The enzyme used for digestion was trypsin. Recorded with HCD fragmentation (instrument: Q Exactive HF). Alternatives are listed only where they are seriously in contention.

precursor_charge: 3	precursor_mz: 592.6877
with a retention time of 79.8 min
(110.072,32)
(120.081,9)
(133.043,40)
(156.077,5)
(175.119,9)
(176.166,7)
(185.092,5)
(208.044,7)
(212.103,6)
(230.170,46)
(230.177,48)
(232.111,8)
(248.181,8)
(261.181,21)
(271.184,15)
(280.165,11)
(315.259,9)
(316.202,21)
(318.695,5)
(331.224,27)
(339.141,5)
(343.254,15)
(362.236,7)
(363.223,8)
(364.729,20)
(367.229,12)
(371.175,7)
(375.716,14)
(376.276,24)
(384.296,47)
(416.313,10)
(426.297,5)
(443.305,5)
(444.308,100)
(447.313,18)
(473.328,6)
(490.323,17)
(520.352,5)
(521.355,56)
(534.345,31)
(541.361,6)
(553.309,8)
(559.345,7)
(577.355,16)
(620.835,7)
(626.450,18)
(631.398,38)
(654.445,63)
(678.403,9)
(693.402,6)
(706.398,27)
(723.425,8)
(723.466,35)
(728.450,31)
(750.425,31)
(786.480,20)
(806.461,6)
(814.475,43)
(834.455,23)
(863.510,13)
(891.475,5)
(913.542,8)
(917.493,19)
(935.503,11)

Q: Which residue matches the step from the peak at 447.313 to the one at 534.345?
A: The gap equals 87.032 and corresponds to serine (S), which has a residue mass of 87.032.

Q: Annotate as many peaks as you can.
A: y1 +K(+229.16) at 376.276 | y2 +A at 447.313 | y3 +S at 534.345 | y4 +P at 631.398 | y4^2 at 316.202 | y5 +P at 728.450 | y5^2 at 364.729 | b1 +(+229.16)-I at 343.254 | b2 +F at 490.323 | b3 +S at 577.355 | b4 +E at 706.398 | b5 +Q at 834.455 | b6 +T at 935.503 | b3-H2O at 559.345 | b6-H2O at 917.493 | a1 at 315.259 | a4 at 678.403 | a5 at 806.461 | imm. F at 120.081 | intact tag at 230.170

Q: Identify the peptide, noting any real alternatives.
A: (+229.16)-IFSEQTIPPSAK(+229.16)
Confidence: fairly confident
Close rivals: none found

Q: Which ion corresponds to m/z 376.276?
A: You are looking at y1 at m/z 376.276, which corresponds to the last residue (K), charge 1+.

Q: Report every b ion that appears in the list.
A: b1, b2, b3, b4, b5 and b6.

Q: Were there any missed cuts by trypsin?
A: No, none.

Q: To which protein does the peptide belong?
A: Isocitrate dehydrogenase [NAD] subunit gamma, mitochondrial (IDH3G, P51553), residues 39 to 50.